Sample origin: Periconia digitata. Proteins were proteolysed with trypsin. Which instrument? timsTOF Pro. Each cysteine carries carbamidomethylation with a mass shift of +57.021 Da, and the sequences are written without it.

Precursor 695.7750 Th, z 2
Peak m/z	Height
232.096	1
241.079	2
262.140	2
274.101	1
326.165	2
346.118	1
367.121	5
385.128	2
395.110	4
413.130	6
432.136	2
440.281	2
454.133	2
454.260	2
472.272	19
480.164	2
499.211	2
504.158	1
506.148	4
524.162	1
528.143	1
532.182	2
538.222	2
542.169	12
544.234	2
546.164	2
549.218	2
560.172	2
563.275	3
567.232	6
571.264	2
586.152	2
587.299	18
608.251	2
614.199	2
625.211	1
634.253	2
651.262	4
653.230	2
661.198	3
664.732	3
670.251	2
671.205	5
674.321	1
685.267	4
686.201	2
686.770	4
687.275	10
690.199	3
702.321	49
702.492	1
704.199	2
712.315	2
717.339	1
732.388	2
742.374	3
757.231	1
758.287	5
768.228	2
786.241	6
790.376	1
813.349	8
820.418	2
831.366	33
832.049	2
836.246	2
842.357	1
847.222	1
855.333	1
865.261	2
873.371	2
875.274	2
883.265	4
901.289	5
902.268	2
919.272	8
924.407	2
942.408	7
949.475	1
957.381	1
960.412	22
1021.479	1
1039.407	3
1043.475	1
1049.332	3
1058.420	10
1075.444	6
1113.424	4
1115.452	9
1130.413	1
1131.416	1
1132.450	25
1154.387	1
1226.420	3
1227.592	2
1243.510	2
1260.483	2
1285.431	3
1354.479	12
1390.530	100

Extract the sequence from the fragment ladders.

Charge 2+ and m/z 695.7750 put the neutral mass of the precursor at 1389.535 Da.

y series, read from the C-terminus, starting from water plus a proton (19.018):
y2 262.140: +243.122 = a gap consistent with D + K, or R + S
y4 472.272: +210.132 = a gap consistent with L/I + P
y5 587.299: +115.027 = D
y6 702.321: +115.022 = D
y7 831.366: +129.045 = E
y8 960.412: +129.046 = E
y9 1075.444: +115.032 = D
y10 1132.450: +57.006 = G
Mass difference, last y ion to MH+: 258.09 = tentatively E + E

From a start of one proton (1.007), the b ions read from the N-terminal end:
b(n) 560.172: +559.165 = a gap that this step does not resolve
b(n) 919.272: +359.100 = a gap that this step does not resolve

These steps get as far as <gap 258.09>GDEEDD<gap 210.132><gap 243.122>, leaving the gaps open.

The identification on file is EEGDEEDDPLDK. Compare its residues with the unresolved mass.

- EE: calculated 258.085, observed 258.09
- PL: calculated 210.137, observed 210.132
- DK: calculated 243.122, observed 243.122
Calculated mass 1389.542 Da; observed 1389.535 Da.

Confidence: confident
Peak assignments:
- y2+ +DK, 262.14
- y4+ +PL, 472.27
- y5+ +D, 587.30
- y6+ +D, 702.32
- y7+ +E, 831.37
- y8+ +E, 960.41
- y9+ +D, 1075.44
- y9++, 538.22
- y10+ +G, 1132.45
- b5+, 560.17
- b8+ +EDD, 919.27
- y4-H2O+, 454.26
- y7-H2O+, 813.35
- y8-H2O+, 942.41
- y9-NH3+, 1058.42
- y10-NH3+, 1115.45
- y11-H2O+, 1243.51
- b2-H2O+, 241.08
- b4-H2O+, 413.13
- b5-H2O+, 542.17
- b6-H2O+, 671.21
- b7-H2O+, 786.24
- b11-H2O+, 1226.42
- a5+, 532.18
- prec-H2O++, 686.77
- prec-NH3++, 687.28
- prec+, 1390.53